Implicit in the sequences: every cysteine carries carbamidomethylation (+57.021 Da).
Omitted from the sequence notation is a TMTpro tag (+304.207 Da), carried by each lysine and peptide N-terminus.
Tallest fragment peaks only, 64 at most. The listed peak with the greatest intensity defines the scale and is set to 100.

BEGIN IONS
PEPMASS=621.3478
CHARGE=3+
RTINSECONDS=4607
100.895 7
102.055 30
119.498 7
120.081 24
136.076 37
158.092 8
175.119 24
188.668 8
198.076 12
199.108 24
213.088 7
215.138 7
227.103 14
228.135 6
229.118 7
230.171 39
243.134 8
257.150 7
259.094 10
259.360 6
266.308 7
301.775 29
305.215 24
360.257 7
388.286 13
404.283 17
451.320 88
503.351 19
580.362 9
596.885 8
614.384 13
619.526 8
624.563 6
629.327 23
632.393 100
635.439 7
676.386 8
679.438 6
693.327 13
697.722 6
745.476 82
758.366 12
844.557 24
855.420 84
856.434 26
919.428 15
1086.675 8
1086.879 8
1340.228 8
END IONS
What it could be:
  VVEIVVPELEEM(+15.99)R (0.99)
Calculated monoisotopic mass: 1861.0191 Da
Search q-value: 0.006
Neutral mass: 1861.022 Da
Stretches of unproven order: P7-E8, L9-M12
Ion assignments: imm(E) = 102.055; y1-NH3 = 158.092; y1 = 175.119; tag ion = 305.215; b1 = 404.283; b2 = 503.351; b3-H2O = 614.384; y5-CH4SO = 629.327; b3 = 632.393; y5 = 693.327; b4 = 745.476; y6-CH4SO = 758.366; b5 = 844.557; y7-CH4SO = 855.420; y7 = 919.428

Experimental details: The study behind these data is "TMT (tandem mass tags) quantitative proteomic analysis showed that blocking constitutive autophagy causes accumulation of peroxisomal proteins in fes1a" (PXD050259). In terms of species, the sample is from Arabidopsis thaliana. Sample details: material: seedlings; medium: MS solid medium. Protein digestion was performed with trypsin. Fragmentation: HCD; instrument: Q Exactive HF.